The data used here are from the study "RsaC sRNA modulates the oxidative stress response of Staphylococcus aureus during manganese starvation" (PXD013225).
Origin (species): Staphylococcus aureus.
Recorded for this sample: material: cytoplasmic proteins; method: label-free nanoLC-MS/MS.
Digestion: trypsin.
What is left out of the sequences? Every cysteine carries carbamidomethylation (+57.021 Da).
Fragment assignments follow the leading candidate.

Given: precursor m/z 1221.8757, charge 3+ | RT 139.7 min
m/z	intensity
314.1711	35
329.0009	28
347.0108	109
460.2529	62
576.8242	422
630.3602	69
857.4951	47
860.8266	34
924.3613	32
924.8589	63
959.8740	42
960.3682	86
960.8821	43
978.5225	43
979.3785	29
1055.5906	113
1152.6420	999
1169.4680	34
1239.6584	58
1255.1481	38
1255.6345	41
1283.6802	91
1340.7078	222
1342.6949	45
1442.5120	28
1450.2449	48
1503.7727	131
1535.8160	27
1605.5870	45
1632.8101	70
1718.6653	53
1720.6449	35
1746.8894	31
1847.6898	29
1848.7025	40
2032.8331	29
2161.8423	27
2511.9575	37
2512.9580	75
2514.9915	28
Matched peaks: [(314.1711, "int IEA"), (460.2529, "y4"), (576.8242, "y12^2+"), (630.3602, "y6"), (857.4951, "y9"), (924.3613, "b16^2+"), (924.8589, "b16^2+ isotope"), (959.8740, "b17^2+"), (960.3682, "b17^2+ isotope"), (1055.5906, "y11"), (1152.6420, "y12"), (1283.6802, "y13"), (1340.7078, "y14"), (1442.5120, "b13"), (1503.7727, "y15"), (1605.5870, "b14"), (1632.8101, "y16"), (1718.6653, "b15"), (1847.6898, "b16"), (1848.7025, "b16 isotope"), (2511.9575, "b22"), (2512.9580, "b22 isotope")]
Suggested sequence: AQGNDEAHEMDEDYIEALEYGMPPTGGLGIGIDR
Confidence in the match: fairly high, 90%
Modified residues: none; Formula: C155H235N41O58S2; Matched intensity: 79%; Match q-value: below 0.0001